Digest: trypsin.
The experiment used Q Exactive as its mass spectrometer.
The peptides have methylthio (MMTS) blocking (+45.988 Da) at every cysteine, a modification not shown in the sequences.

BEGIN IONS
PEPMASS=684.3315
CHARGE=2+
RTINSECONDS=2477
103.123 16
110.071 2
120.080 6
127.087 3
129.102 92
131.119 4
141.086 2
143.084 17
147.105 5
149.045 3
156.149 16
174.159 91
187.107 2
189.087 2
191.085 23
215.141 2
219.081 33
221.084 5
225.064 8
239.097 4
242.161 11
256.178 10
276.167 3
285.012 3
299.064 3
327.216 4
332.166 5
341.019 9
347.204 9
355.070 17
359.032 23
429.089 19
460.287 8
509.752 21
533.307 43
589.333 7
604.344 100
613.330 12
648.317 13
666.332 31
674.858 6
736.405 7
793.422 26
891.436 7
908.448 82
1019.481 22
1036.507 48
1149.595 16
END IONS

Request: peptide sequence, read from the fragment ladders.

Converting the precursor at m/z 684.3315 (2+) to neutral mass gives 1366.648 Da.

The y ladder begins at 19.018 (water plus a proton) and is read from the C-terminus:
y2 276.167: +257.149 = possibly E + K, or R + T
y3 347.204: +71.037 = A
y4 460.287: +113.083 = L/I
y5 589.333: +129.046 = E
y6 736.405: +147.072 = F
y7 793.422: +57.017 = G
y8 908.448: +115.026 = perhaps D
y9 1036.507: +128.059 = Q
y10 1149.595: +113.088 = L/I
From the last y ion to the whole peptide (MH+): 218.06 = possibly A + M(+15.99), or M + S

b ladder as read from the N-terminus, with a proton (1.007) as the base:
b2 219.081: +218.074 = possibly A + M(+15.99), or M + S
b3 332.166: +113.085 = L/I

Result: [218.074 Da]LQ[115.026 Da]GFELA[257.149 Da], incomplete where a mass is shown. L is written for L/I.

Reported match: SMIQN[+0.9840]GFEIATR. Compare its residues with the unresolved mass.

218.074 = SM (calculated 218.073)
115.026 = N[+0.9840] (calculated 115.027)
257.149 = TR (calculated 257.149)
Peptide mass: 1366.655 Da (calculated).

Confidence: near certain
Peaks accounted for: 120.080 immonium F, 191.085 a2, 219.081 b2, 276.167 y2, 332.166 b3, 347.204 y3, 460.287 y4, 509.752 y9-H2O++, 589.333 y5, 736.405 y6, 793.422 y7, 891.436 y8-NH3, 908.448 y8, 1019.481 y9-NH3, 1036.507 y9, 1149.595 y10